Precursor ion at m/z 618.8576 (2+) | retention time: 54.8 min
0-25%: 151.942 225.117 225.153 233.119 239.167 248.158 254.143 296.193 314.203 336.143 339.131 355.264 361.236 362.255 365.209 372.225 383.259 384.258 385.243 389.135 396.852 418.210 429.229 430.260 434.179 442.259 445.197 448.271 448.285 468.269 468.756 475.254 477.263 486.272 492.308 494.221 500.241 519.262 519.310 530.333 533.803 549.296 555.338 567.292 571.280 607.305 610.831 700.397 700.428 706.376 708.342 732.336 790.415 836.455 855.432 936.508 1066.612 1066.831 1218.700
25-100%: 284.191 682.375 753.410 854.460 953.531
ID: GILVTAYASLTK
How sure: 99%
Competing matches: nothing close
Modifications: none
Molecular formula: C57H97N13O17
Theoretical neutral mass: 1235.7125 Da
Precursor mass error: -9.6 ppm
Bonds covered: 9 of 11
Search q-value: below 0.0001
Order not shown by the fragments: G1-I2, T11-K12
Peak annotations: 248.16 -> y2+, 284.19 -> b3+, 296.19 -> internal-LVT-H2O, 314.20 -> internal-LVT, 361.24 -> y3+, 383.26 -> b4+, 385.24 -> internal-LVTA, 430.26 -> y4-H2O+, 448.27 -> y4+, 468.27 -> y9-H2O++, 468.76 -> y9-NH3++, 477.26 -> y9++, 519.31 -> y5+, 533.80 -> y10++, 555.34 -> b6+, 682.38 -> y6+, 700.40 -> b7-H2O+, 753.41 -> y7+, 836.46 -> y8-H2O+, 854.46 -> y8+, 936.51 -> y9-NH3+, 953.53 -> y9+, 1066.61 -> y10+

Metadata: The proteins were cleaved with trypsin.